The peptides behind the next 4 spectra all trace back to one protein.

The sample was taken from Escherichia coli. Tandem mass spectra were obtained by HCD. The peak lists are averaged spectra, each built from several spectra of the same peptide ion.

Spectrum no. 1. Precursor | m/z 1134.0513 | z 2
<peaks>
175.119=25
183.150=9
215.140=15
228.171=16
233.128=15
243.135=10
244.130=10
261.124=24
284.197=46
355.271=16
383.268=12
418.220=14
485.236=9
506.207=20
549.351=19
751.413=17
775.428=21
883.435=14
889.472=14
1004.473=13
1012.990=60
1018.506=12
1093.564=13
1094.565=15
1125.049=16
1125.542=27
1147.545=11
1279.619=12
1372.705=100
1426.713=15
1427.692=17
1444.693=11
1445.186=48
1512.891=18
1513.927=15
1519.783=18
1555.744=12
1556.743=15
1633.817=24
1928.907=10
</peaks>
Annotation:
175.119,y1 +R
418.220,y3 +GW
775.428,y6 +PFL
889.472,y7 +N
1018.506,y8 +E
1372.705,y11 +PKE
1519.783,y12 +F
1633.817,y13 +N
1012.990,y16²⁺ +PYM
243.135,b2 +EL
1004.473,y16-NH3²⁺
485.236,b4-H2O
215.140,a2
1125.049,p-H2O²⁺
1125.542,p-NH3²⁺
233.128,internal PY-CO
261.124,internal PY
506.207,internal PYMN
Candidates, best first:
1. ELPYMNFPKEENPFLGWR | firm, 99%

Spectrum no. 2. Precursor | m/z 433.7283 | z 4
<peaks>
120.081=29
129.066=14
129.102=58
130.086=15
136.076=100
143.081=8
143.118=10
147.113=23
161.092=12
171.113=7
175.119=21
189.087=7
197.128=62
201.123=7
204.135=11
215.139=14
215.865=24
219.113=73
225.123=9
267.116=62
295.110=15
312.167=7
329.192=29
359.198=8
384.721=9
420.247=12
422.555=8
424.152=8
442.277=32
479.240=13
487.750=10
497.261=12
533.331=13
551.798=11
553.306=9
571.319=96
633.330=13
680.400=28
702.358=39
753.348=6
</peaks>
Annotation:
147.113,y1 +K
204.135,y2 +G
359.198,y6²⁺
487.750,y8²⁺ +QE
551.798,y9²⁺ +K
633.330,y10²⁺ +Y
422.555,y10³⁺
225.123,b2 +E[-18.0106]I
129.102,y1-H2O
130.086,y1-NH3
479.240,y8-NH3²⁺
197.128,a2
136.076,immonium Y
Candidates, best first:
1. E[-18.0106]IEIYKQELRDEGK | firm, 99%

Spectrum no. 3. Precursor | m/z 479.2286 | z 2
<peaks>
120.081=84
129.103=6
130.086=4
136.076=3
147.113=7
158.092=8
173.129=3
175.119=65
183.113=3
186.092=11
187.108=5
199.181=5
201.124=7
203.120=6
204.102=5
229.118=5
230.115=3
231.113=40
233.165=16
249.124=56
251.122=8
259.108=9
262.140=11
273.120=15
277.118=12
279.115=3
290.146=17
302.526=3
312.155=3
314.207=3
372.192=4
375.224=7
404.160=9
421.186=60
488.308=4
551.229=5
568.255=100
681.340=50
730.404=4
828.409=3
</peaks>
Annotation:
175.119,y1 +R
290.146,y2 +D
421.186,y3 +M
568.255,y4 +F
681.340,y5 +L
828.409,y6 +F
277.118,b2 +EF
158.092,y1-NH3
273.120,y2-NH3
404.160,y3-NH3
551.229,y4-NH3
259.108,b2-H2O
372.192,b3-H2O
249.124,a2
251.122,internal FM-CO
279.115,internal FM
120.081,immonium F
Candidates, best first:
1. EFLFMDR | firm, 99%

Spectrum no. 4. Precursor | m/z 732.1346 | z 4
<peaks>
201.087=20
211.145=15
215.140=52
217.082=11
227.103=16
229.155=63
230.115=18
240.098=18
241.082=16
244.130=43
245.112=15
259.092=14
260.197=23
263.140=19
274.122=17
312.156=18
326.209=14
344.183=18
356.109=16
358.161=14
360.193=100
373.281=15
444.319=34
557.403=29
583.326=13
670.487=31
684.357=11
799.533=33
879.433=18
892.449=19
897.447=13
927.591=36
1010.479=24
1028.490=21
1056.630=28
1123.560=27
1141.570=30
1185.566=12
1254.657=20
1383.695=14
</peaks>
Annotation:
260.197,y2 +IK
373.281,y3 +L
444.319,y4 +A
557.403,y5 +I
670.487,y6 +I
799.533,y7 +E
927.591,y8 +Q
1056.630,y9 +E
201.087,b2 +EA
897.447,b8
1028.490,b9 +M
1141.570,b10 +L
1254.657,b11 +L
1383.695,b12 +E
879.433,b8-H2O
1010.479,b9-H2O
1123.560,b10-H2O
241.082,internal EE-H2O
259.092,internal EE
358.161,internal LED
Candidates, best first:
1. EAIFEGHIMLLEDEELEQEIIALIK | firm, 99%

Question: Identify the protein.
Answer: Phosphoenolpyruvate-protein phosphotransferase (ptsI, P08839).

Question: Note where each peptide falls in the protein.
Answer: EAIFEGHIMLLEDEELEQEIIALIK (70-94), EFLFMDR (298-304), ELPYMNFPKEENPFLGWR (341-358), EIEIYKQELRDEGK (405-418).

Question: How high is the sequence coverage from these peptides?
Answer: Residues covered: 64; residues in the protein: 575; coverage: 11%.